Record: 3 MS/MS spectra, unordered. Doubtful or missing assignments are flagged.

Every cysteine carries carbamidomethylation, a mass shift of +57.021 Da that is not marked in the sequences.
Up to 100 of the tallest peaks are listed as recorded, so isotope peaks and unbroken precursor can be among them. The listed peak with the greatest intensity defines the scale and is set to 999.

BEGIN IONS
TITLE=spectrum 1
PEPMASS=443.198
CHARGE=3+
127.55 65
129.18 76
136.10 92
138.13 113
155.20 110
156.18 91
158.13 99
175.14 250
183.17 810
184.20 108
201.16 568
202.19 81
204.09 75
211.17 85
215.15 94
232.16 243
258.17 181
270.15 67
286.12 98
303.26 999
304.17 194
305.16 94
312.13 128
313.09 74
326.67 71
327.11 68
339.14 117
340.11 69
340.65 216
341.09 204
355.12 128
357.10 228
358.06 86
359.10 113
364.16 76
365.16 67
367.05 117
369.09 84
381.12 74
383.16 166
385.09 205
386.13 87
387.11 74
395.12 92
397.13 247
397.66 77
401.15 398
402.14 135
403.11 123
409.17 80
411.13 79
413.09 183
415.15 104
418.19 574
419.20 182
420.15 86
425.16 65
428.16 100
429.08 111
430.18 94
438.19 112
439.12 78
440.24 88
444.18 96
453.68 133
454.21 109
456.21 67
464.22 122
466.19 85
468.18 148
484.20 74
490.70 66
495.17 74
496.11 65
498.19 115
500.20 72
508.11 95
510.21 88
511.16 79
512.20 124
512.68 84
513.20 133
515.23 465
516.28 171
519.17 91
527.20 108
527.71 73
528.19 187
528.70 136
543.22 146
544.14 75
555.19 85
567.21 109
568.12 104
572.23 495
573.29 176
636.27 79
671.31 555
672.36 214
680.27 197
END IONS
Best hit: not identified
Measured neutral mass: 1326.572 Da

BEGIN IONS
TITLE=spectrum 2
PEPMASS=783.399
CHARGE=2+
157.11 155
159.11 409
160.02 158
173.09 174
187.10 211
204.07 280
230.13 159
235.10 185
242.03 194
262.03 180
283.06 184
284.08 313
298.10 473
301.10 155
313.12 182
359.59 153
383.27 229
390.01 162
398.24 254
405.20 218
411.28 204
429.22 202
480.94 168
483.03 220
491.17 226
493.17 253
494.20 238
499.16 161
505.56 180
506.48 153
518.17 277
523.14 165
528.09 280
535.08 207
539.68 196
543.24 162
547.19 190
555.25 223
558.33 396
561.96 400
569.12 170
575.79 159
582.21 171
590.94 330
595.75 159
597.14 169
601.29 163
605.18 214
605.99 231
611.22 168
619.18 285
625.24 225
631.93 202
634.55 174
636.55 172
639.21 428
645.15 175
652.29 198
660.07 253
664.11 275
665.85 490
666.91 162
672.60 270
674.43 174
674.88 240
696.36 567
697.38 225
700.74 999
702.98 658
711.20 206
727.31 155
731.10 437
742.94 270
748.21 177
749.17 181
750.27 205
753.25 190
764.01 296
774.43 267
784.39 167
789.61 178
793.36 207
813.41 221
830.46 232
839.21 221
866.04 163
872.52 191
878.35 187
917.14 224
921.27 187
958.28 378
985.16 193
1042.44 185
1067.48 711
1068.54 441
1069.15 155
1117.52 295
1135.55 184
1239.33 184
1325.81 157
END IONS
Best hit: IAWQPCNPAVGGPAK, tentative
Measured neutral mass: 1564.783 Da
Peak annotations:
429.22  y5
528.09  y6
696.36  y8
1067.48  y11
499.16  b4
411.28  y5-H2O
157.11  a2
774.43  p-H2O 2+
159.11  W immonium
697.38  y8 isotope
1068.54  y11 isotope

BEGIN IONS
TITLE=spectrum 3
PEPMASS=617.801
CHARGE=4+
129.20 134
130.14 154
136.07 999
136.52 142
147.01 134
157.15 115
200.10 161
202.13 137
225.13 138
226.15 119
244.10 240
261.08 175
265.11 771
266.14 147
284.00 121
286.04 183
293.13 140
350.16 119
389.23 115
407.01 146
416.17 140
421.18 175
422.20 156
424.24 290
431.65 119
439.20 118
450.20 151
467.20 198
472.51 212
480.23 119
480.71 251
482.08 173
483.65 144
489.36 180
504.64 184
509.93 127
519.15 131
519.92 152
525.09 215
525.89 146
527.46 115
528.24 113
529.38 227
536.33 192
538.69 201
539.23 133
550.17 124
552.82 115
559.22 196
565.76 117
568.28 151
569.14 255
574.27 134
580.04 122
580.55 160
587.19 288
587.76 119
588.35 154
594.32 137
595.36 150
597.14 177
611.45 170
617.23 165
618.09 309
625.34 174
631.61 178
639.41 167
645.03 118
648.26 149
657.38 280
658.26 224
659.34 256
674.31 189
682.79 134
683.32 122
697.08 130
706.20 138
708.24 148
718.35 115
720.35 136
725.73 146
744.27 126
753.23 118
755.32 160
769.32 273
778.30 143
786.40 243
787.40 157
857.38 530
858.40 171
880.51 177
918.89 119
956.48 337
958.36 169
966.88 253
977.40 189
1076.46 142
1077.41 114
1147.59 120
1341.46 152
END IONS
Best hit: unknown
Measured neutral mass: 2467.175 Da

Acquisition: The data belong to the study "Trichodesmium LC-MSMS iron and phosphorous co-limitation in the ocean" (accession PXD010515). The sample under study is from Trichodesmium erythraeum IMS101. Sample conditions: strain: IMS101. Protein cleavage by trypsin. Instrument = Orbitrap Fusion. Fragments were measured at unit resolution, so match them within 0.5 m/z.